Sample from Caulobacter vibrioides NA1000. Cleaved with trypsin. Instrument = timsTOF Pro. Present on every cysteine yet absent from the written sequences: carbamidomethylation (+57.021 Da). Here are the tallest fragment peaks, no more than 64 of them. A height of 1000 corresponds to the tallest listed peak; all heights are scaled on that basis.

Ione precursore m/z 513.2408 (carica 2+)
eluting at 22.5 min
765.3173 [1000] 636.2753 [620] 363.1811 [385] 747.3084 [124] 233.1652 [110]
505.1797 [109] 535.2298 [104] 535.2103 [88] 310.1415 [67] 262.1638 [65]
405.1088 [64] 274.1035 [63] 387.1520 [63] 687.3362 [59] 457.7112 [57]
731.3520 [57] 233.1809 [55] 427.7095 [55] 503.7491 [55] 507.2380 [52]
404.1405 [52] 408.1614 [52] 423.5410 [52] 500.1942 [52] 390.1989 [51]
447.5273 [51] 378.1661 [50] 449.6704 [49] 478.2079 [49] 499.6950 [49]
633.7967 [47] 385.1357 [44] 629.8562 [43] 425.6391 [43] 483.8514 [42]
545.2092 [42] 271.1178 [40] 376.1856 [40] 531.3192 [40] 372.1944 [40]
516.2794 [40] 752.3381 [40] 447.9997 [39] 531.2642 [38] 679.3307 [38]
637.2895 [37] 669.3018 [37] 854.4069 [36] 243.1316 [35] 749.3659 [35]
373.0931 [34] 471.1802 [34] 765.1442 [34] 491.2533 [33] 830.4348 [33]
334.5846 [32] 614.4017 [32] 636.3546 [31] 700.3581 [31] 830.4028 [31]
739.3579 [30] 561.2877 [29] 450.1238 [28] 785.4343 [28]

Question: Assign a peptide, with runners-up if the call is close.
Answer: FIETGDMRG (confidence 99%)

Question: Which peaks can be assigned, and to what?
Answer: 233.1652 (a2); 243.1316 (internal IE); 274.1035 (internal TGD); 363.1811 (y3); 372.1944 (b3-H2O); 390.1989 (b3); 478.2079 (y4); 491.2533 (b4); 535.2298 (y5); 636.2753 (y6); 747.3084 (y7-H2O); 765.3173 (y7)

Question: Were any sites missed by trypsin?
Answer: 1, on the C-terminal side of R8.

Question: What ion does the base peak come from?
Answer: It is y7 at m/z 765.3173: the last 7 residues (ETGDMRG), charge 1+.

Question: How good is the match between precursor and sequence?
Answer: The calculated m/z equals 513.2397; accordingly, the error equals +2.2 ppm.

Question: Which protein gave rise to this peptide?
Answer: Succinyl-CoA:coenzyme A transferase (CCNA_03840, A0A0H3CG62), residues 506 to 514.